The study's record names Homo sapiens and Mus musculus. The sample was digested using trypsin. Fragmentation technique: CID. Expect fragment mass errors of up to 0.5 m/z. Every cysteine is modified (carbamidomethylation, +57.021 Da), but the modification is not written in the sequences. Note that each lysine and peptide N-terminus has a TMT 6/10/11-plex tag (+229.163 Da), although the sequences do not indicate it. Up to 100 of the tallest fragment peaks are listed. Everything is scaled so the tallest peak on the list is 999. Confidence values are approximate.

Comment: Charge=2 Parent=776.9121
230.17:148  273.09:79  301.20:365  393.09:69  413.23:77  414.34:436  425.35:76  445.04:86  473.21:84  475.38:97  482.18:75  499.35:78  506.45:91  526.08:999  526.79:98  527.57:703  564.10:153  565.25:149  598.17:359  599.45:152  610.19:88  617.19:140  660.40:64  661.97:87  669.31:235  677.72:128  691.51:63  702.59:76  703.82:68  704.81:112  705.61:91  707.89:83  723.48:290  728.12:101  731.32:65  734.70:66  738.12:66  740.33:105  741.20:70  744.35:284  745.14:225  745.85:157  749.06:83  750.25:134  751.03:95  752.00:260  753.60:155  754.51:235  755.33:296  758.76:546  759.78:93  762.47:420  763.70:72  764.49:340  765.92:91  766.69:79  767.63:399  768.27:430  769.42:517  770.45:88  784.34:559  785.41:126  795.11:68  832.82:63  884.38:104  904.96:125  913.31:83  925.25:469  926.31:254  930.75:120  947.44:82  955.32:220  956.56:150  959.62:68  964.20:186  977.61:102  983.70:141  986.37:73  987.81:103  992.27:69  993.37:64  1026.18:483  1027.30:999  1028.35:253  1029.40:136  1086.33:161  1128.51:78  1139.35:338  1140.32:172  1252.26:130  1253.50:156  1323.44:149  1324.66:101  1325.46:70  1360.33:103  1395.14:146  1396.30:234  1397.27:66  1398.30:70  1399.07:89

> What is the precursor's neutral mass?
Using (m/z − 1.00728) × 2, the mass is 1551.810 Da.

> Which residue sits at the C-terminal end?
That is arginine (R).

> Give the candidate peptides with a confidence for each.
1. ALLAADQDTSYR: 99%

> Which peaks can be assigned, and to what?
526.08 [y4]; 769.42 [y6]; 884.38 [y7]; 955.32 [y8]; 1026.18 [y9]; 1139.35 [y10]; 301.20 [b1]; 414.34 [b2]; 598.17 [b4]; 669.31 [b5]; 784.34 [b6]; 1027.30 [b8]; 1128.51 [b9]; 273.09 [a1]; 499.35 [a3]; 767.63 [precursor-H2O 2+]; 770.45 [y6 isotope]; 785.41 [b6 isotope]; 1028.35 [b8 isotope]; 1140.32 [y10 isotope]

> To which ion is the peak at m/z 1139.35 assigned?
The ion observed at m/z 1139.35 is y10. It represents the last 10 residues (LAADQDTSYR), charge 1+.

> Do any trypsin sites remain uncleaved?
The peptide contains none.